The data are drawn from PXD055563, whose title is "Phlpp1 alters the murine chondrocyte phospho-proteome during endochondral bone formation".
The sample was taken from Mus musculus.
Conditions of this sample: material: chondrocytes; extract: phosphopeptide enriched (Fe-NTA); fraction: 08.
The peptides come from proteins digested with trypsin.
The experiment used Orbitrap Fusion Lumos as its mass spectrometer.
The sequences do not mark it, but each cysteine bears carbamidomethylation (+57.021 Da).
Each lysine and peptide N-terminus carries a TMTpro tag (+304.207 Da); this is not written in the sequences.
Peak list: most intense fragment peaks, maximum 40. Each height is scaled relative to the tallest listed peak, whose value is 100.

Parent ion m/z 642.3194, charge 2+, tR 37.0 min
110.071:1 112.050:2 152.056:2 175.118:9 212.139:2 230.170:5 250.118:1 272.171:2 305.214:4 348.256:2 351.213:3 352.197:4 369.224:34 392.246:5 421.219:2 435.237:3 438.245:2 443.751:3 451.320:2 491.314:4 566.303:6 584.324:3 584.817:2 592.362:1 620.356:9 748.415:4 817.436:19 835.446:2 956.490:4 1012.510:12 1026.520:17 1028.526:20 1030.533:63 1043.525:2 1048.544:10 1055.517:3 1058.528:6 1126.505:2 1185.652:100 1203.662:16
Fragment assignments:
ion	m/z
y1	175.12
y2	272.17
y3	369.22
b1	392.25
b2	491.31
b3	620.36
b4	748.42
y3-H2O	351.21
y3-NH3	352.20
y4-H3PO4	438.25
y5-H3PO4	566.30
b5-H3PO4	817.44
a3	592.36
intact tag	305.21
Putative peptide: SVEQS(ph)PPR
Match confidence: 0.99
Mods: phosphorylation on S5 | Chemical formula: C45[13C]7H88N13[15N]2O20P | Mass error: -0.1 ppm | Cleavages seen: 7 of 7 | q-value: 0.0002 | Precursor neutral mass: 1282.624 Da